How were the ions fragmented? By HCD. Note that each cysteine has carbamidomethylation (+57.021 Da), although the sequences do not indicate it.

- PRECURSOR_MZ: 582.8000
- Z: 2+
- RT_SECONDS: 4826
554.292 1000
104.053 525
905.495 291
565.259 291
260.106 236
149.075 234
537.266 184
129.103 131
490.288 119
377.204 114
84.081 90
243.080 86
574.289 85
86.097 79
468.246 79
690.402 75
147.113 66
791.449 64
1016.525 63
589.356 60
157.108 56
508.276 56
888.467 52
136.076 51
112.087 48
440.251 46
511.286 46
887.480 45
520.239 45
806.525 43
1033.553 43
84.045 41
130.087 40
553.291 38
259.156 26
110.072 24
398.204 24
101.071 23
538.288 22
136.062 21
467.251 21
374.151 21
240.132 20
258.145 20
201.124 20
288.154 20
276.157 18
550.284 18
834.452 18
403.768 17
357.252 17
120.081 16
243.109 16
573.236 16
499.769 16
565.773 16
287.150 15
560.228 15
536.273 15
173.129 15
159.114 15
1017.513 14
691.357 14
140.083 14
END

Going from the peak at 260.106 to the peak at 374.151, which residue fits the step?
The step is 114.045; asparagine (N) has residue mass 114.043 and matches it.

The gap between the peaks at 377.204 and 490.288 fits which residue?
A residue mass of 113.084, that of leucine or isoleucine (L/I), matches the observed gap of 113.084.

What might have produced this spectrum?
1) MQNTTVLTEK | secure, 99%

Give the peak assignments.
imm(E-H2O) at 84.045; imm(K-NH3) at 84.081; imm(L/I) at 86.097; imm(Q) at 101.071; imm(M) at 104.053; y1-H2O at 129.103; y1-NH3 at 130.087; y1 at 147.113; int(TV-CO) at 173.129; int(TV) at 201.124; b2-NH3 at 243.080; int(QN) at 243.109; y2-H2O at 258.145; b2 at 260.106; y2 at 276.157; b3 at 374.151; y3 at 377.204; y4 at 490.288; y9-H2O 2+ at 508.276; p-NH3 2+ at 574.289; y5 at 589.356; y6 at 690.402; y7 at 791.449; y8-H2O at 887.480; y8-NH3 at 888.467; y8 at 905.495; y9-NH3 at 1016.525; y9 at 1033.553

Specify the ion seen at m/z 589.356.
What appears at m/z 589.356 is y5, namely the last 5 residues (VLTEK), charge 1+.

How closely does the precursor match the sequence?
The theoretical value, m/z 582.8001, yields a relative error of -0.2 ppm.

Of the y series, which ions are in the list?
y1, y2, y3, y4, y5, y6, y7, y8 and y9.